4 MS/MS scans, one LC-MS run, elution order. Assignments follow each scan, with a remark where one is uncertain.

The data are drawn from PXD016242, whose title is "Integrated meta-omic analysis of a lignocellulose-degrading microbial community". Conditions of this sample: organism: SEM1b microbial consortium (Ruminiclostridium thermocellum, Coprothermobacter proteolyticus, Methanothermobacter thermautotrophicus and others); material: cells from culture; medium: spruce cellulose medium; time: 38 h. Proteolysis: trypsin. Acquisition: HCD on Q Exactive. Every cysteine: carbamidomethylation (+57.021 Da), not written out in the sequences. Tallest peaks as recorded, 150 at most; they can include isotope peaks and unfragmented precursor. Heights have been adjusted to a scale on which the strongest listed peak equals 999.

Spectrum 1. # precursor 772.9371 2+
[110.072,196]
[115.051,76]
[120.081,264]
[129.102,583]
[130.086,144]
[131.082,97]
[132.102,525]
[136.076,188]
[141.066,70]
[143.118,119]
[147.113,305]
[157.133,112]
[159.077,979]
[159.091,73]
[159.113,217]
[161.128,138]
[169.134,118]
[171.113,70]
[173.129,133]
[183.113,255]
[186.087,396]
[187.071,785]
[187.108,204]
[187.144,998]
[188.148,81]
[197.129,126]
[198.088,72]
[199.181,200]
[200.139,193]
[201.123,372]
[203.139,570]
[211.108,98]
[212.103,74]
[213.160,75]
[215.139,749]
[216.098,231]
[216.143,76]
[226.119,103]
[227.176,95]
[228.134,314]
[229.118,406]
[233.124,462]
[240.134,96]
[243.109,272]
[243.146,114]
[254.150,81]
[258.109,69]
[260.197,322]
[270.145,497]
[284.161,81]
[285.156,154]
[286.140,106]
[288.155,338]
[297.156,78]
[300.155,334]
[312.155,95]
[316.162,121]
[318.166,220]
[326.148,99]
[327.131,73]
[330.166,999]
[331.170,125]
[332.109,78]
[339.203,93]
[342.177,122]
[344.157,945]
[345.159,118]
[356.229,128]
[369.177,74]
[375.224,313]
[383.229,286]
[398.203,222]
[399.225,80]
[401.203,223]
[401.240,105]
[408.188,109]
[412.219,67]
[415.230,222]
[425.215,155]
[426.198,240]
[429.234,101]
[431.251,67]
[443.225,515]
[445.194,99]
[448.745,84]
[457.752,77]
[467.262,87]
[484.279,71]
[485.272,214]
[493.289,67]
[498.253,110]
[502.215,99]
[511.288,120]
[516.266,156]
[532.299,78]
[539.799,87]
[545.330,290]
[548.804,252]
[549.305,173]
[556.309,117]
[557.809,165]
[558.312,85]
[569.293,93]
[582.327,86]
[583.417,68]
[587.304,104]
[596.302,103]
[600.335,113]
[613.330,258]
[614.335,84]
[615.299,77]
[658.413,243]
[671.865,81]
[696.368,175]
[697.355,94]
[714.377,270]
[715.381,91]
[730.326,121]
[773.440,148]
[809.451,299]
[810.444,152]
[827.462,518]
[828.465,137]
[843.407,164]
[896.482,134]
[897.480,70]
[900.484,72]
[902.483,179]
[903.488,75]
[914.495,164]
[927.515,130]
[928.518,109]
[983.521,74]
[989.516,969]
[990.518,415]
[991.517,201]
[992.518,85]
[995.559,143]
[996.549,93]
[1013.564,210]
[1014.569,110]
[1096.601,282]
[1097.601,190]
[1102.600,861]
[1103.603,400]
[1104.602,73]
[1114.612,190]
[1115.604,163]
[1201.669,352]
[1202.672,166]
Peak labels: none
Sequence: unknown

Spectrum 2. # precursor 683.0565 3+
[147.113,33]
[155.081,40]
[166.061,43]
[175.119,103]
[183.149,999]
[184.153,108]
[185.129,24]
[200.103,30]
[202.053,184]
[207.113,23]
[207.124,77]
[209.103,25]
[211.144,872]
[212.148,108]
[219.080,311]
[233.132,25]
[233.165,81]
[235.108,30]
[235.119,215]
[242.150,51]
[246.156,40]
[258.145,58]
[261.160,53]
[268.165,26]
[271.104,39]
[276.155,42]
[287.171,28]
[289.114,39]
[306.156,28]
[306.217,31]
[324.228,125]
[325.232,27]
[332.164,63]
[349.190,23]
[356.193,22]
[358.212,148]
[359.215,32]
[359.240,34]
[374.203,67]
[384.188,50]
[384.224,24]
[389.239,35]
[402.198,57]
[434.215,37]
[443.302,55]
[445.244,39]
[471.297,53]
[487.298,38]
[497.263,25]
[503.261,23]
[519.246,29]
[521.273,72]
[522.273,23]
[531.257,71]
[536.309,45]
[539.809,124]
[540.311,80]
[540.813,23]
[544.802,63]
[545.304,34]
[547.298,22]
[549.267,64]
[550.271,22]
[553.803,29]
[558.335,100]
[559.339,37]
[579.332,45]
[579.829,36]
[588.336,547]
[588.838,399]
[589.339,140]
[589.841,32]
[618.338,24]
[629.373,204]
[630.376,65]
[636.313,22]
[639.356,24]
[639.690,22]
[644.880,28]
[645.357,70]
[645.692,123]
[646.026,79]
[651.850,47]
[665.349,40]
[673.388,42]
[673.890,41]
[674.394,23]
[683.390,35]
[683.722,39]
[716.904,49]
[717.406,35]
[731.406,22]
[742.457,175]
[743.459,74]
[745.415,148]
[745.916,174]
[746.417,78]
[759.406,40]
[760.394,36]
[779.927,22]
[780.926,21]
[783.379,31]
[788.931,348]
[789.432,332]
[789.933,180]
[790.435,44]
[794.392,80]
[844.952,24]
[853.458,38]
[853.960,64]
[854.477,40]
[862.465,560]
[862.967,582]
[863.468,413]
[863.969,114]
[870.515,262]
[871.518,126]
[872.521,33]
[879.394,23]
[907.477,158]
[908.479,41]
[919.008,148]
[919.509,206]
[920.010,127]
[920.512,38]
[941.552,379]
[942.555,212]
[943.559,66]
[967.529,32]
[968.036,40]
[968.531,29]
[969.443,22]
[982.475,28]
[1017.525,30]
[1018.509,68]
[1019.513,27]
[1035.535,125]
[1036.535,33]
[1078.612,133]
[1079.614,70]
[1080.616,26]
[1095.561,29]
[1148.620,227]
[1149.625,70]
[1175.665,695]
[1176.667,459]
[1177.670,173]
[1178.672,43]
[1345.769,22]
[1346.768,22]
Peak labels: 175.119 y1, 246.156 y2, 359.240 y3, 487.298 y4, 629.373 y6, 742.457 y7, 870.515 y8, 941.552 y9, 1078.612 y10, 539.809 y10^2, 1175.665 y11, 588.336 y11^2, 644.880 y12^2, 1345.769 y13, 673.388 y13^2, 716.904 y14^2, 788.931 y16^2, 862.465 y17^2, 919.008 y18^2, 967.529 y19^2, 645.357 y19^3, 211.144 b2, 324.228 b3, 471.297 b4, 759.406 b8, 553.803 b11^2, 745.415 b15^2, 844.952 b17^2, 779.927 y16-H2O^2, 853.458 y17-H2O^2, 306.217 b3-H2O, 854.477 b9-H2O, 544.802 b11-H2O^2, 183.149 a2, 443.302 a4, 731.406 a8, 185.129 int LA, 200.103 int AQ, 207.113 int FS-CO, 207.124 int PH-CO, 209.103 int HA, 233.165 int IF-CO, 235.108 int FS, 235.119 int PH, 242.150 int QL, 258.145 int SGL, 261.160 int IF, 268.165 int GLP, 289.114 int SGSG, 306.156 int PHA, 358.212 int PIF, 384.224 int AQLA, 434.215 int PHAQ, 445.244 int PIFS, 547.298 int PHAQL, 618.338 int PHAQLA, 184.153 a2 13C, 212.148 b2 13C, 325.232 b3 13C, 359.215 int PIF 13C, 540.311 y10^2 13C, 540.813 y10^2 13C2, 545.304 b11-H2O^2 13C, 588.838 y11^2 13C, 589.339 y11^2 13C2, 589.841 y11^2 13C3, 630.376 y6 13C, 645.692 y19^3 13C, 646.026 y19^3 13C2, 673.890 y13^2 13C, 674.394 y13^2 13C2, 717.406 y14^2 13C, 743.459 y7 13C, 745.916 b15^2 13C, 746.417 b15^2 13C2, 789.432 y16^2 13C, 789.933 y16^2 13C2, 790.435 y16^2 13C3, 853.960 y17-H2O^2 13C, 862.967 y17^2 13C, 863.468 y17^2 13C2, 863.969 y17^2 13C3, 871.518 y8 13C, 872.521 y8 13C2, 919.509 y18^2 13C, 920.010 y18^2 13C2, 920.512 y18^2 13C3, 942.555 y9 13C, 943.559 y9 13C2, 968.036 y19^2 13C, 968.531 y19^2 13C2, 1079.614 y10 13C, 1080.616 y10 13C2, 1176.667 y11 13C, 1177.670 y11 13C2, 1178.672 y11 13C3, 1346.768 y13 13C
Sequence: LPIFSGSGLPHAQLAAQIAR
Probability correct: 0.99
Runners-up: n/a

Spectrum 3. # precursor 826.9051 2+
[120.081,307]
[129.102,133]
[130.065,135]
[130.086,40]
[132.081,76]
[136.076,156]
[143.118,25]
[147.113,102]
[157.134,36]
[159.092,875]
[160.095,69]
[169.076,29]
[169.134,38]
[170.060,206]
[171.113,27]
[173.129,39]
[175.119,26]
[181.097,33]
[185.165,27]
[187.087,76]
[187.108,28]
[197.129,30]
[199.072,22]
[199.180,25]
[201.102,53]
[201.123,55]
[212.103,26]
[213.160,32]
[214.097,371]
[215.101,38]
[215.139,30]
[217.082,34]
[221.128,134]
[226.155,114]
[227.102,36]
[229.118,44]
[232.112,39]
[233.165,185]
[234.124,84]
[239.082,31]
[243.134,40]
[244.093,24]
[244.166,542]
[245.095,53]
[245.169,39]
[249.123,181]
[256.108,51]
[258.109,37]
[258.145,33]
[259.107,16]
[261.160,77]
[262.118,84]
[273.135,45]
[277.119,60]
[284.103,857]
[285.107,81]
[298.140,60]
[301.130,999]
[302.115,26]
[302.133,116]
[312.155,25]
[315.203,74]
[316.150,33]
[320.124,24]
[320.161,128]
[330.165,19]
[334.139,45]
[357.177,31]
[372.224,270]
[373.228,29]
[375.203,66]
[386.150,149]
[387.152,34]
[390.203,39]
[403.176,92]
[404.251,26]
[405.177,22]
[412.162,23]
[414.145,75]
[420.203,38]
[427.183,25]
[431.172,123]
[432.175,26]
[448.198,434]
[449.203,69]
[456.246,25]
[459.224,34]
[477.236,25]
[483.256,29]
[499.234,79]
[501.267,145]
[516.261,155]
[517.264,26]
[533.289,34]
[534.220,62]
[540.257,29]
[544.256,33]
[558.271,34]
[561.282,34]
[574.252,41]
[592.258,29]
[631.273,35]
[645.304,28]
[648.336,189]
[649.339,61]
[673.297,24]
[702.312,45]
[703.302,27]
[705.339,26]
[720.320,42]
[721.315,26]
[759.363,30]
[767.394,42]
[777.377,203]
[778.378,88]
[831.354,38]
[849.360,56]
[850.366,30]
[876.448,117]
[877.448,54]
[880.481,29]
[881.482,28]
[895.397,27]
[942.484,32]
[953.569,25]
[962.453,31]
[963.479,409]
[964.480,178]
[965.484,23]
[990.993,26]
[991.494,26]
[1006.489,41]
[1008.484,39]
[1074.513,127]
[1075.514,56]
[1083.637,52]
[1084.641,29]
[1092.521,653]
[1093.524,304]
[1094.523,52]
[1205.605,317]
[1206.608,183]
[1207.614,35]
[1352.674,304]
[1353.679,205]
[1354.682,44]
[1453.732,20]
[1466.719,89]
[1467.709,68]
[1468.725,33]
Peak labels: 147.113 y1, 244.166 y2, 315.203 y3, 372.224 y4, 501.267 y5, 648.336 y6, 777.377 y7, 876.448 y8, 963.479 y9, 1092.521 y10, 1205.605 y11, 1352.674 y12, 1466.719 y13, 301.130 b2, 448.198 b3, 561.282 b4, 129.102 y1-H2O, 130.086 y1-NH3, 226.155 y2-H2O, 483.256 y5-H2O, 759.363 y7-H2O, 1074.513 y10-H2O, 284.103 b2-NH3, 431.172 b3-NH3, 544.256 b4-NH3, 673.297 b5-NH3, 273.135 a2, 420.203 a3, 533.289 a4, 187.108 int SV, 199.072 int ES-H2O, 201.123 int VE-CO, 215.139 int IE-CO, 217.082 int ES, 229.118 int VE, 233.165 int FI-CO, 234.124 int NF-CO, 243.134 int IE, 249.123 int EF-CO, 258.109 int EGA, 259.107 int EF-H2O, 261.160 int FI, 262.118 int NF, 277.119 int EF, 298.140 int ESV-H2O, 312.155 int IES-H2O, 316.150 int ESV, 330.165 int IES, 334.139 int FEG, 375.203 int NFI, 390.203 int FIE, 405.177 int FEGA, 477.236 int FIES, 120.081 imm F, 159.092 imm W, 160.095 imm W 13C, 245.169 y2 13C, 285.107 b2-NH3 13C, 302.133 b2 13C, 373.228 y4 13C, 432.175 b3-NH3 13C, 449.203 b3 13C, 649.339 y6 13C, 778.378 y7 13C, 877.448 y8 13C, 964.480 y9 13C, 965.484 y9 13C2, 1075.514 y10-H2O 13C, 1093.524 y10 13C, 1094.523 y10 13C2, 1206.608 y11 13C, 1207.614 y11 13C2, 1353.679 y12 13C, 1354.682 y12 13C2
Sequence: WNFIESVEFEGAPK
Probability correct: 0.99
Runners-up: n/a

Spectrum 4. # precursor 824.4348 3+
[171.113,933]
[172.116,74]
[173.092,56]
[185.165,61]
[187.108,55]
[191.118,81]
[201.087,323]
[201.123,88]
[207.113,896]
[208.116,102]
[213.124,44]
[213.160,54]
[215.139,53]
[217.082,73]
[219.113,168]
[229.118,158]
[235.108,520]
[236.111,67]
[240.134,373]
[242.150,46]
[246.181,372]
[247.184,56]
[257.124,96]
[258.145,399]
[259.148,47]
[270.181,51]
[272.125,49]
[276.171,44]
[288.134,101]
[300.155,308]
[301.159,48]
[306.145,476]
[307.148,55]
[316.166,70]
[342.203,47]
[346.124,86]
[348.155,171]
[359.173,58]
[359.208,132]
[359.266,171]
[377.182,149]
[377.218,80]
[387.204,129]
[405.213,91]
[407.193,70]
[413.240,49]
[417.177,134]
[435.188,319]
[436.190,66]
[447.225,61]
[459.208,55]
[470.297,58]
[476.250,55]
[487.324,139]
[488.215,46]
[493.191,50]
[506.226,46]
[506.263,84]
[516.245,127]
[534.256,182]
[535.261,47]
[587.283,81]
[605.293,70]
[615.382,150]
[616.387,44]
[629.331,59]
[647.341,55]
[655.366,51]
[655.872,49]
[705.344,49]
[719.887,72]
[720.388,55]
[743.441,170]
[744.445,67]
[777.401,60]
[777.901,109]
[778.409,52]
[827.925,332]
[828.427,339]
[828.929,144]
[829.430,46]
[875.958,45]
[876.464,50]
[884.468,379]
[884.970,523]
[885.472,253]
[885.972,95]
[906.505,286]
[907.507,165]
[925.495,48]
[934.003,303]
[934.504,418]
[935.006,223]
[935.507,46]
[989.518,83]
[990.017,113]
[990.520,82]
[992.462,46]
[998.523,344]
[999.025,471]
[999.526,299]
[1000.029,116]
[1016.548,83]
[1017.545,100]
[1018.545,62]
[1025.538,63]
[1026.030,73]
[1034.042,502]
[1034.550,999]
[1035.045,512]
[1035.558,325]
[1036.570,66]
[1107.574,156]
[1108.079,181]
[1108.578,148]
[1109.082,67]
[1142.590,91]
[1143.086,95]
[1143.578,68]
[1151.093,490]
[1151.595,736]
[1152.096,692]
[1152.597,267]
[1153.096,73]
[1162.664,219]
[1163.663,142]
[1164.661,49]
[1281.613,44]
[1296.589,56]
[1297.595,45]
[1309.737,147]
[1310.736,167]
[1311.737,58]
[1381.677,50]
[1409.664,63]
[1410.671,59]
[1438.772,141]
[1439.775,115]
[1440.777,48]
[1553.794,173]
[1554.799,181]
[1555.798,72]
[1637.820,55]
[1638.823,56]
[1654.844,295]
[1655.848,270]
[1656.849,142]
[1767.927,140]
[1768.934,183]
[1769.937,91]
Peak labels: 246.181 y2, 359.266 y3, 487.324 y4, 615.382 y5, 743.441 y6, 906.505 y7, 1162.664 y9, 1309.737 y10, 655.366 y10^2, 1438.772 y11, 719.887 y11^2, 1553.794 y12, 777.401 y12^2, 1654.844 y13, 827.925 y13^2, 1767.927 y14, 884.468 y14^2, 934.003 y15^2, 998.523 y16^2, 1034.042 y17^2, 1107.574 y18^2, 1151.093 y19^2, 171.113 b2, 258.145 b3, 405.213 b4, 476.250 b5, 605.293 b6, 470.297 y4-NH3, 1017.545 y8-NH3, 1637.820 y13-NH3, 875.958 y14-NH3^2, 925.495 y15-NH3^2, 989.518 y16-H2O^2, 990.017 y16-NH3^2, 1025.538 y17-NH3^2, 240.134 b3-H2O, 387.204 b4-H2O, 587.283 b6-H2O, 377.218 a4, 173.092 int AE-CO, 185.165 int VL-CO, 187.108 int VS, 191.118 int FA-CO, 201.087 int AE, 201.123 int EV-CO, 207.113 int SF-CO, 213.160 int VL, 215.139 int LT, 217.082 int TD, 219.113 int FA, 229.118 int EV, 235.108 int SF, 242.150 int QI, 257.124 int QQ, 276.171 int FK, 288.134 int SFA-H2O, 300.155 int AEV, 306.145 int SFA, 342.203 int EVL, 346.124 int TDE, 348.155 int FAE, 413.240 int AEVL, 435.188 int SFAE, 447.225 int FAEV, 459.208 int LTDE, 493.191 int TDEF, 172.116 b2 13C, 208.116 int SF-CO 13C, 236.111 int SF 13C, 247.184 y2 13C, 259.148 b3 13C, 301.159 int AEV 13C, 307.148 int SFA 13C, 436.190 int SFAE 13C, 616.387 y5 13C, 655.872 y10^2 13C, 720.388 y11^2 13C, 744.445 y6 13C, 777.901 y12^2 13C, 778.409 y12^2 13C2, 828.427 y13^2 13C, 828.929 y13^2 13C2, 829.430 y13^2 13C3, 876.464 y14-NH3^2 13C, 884.970 y14^2 13C, 885.472 y14^2 13C2, 885.972 y14^2 13C3, 907.507 y7 13C, 934.504 y15^2 13C, 935.006 y15^2 13C2, 935.507 y15^2 13C3, 990.520 y16-NH3^2 13C, 999.025 y16^2 13C, 999.526 y16^2 13C2, 1000.029 y16^2 13C3, 1018.545 y8-NH3 13C, 1034.550 y17^2 13C, 1035.045 y17^2 13C2, 1108.079 y18^2 13C, 1108.578 y18^2 13C2, 1109.082 y18^2 13C3, 1151.595 y19^2 13C, 1152.096 y19^2 13C2, 1152.597 y19^2 13C3, 1163.663 y9 13C, 1164.661 y9 13C2, 1310.736 y10 13C, 1311.737 y10 13C2, 1439.775 y11 13C, 1440.777 y11 13C2, 1554.799 y12 13C, 1555.798 y12 13C2, 1638.823 y13-NH3 13C, 1655.848 y13 13C, 1656.849 y13 13C2, 1768.934 y14 13C, 1769.937 y14 13C2
Sequence: AVSFAEVLTDEFKQYQQQIVK
Probability correct: 0.99
Runners-up: n/a